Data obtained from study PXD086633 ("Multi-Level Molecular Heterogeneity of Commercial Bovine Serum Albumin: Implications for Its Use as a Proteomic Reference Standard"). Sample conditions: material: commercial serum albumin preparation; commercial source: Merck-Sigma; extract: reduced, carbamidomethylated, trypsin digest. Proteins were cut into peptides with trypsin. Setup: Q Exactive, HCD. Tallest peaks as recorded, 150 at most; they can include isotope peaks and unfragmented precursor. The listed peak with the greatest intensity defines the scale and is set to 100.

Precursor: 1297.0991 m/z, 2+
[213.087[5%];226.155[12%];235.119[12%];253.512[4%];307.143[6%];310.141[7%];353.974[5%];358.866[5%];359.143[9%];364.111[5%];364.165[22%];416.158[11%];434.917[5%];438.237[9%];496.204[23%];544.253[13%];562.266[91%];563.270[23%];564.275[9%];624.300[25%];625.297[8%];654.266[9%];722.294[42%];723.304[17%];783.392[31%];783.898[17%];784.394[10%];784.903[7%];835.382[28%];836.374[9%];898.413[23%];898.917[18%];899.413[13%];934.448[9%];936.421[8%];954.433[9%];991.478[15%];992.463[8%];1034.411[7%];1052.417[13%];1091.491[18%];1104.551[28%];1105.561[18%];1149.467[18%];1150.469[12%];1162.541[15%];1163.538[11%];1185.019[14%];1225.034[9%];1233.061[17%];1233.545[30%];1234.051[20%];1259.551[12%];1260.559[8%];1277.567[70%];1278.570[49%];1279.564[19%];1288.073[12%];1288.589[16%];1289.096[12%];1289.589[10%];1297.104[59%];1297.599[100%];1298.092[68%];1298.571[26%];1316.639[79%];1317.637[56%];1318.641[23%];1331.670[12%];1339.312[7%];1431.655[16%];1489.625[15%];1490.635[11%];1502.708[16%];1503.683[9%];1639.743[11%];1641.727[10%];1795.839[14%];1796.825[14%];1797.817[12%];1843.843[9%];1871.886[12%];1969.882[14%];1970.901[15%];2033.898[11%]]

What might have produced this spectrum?
KPPDADGC[+57.0215]LHADPDLGVLC[+57.0215]PTGC[+57.0215]K - 99%

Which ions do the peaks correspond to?
307.14 -> y2, 364.17 -> y3, 562.27 -> y5, 722.29 -> y6, 835.38 -> y7, 934.45 -> y8, 991.48 -> y9, 1104.55 -> y10, 1316.64 -> y12, 1431.66 -> y13, 1502.71 -> y14, 1639.74 -> y15, 1969.88 -> y18, 1233.06 -> y23^2+, 226.16 -> b2, 438.24 -> b4, 624.30 -> b6, 954.43 -> b9, 1091.49 -> b10, 1162.54 -> b11, 1277.57 -> b12, 1489.63 -> b14, 1871.89 -> b18, 544.25 -> y5-H2O, 936.42 -> b9-H2O, 1259.55 -> b12-H2O, 1641.73 -> b16-H2O, 1288.07 -> prec-H2O^2+, 213.09 -> int. PD, 310.14 -> int. PPD, 416.16 -> int. C[+57.0215]PTG, 496.20 -> int. PPDAD, 563.27 -> y5 13C, 564.28 -> y5 13C2, 723.30 -> y6 13C, 1105.56 -> y10 13C, 1163.54 -> b11 13C, 1260.56 -> b12-H2O 13C, 1278.57 -> b12 13C, 1279.56 -> b12 13C2, 1317.64 -> y12 13C, 1318.64 -> y12 13C2, 1490.64 -> b14 13C, 1970.90 -> y18 13C

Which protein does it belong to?
Fibrinogen beta chain (FGB, P02676), residues 65 to 88.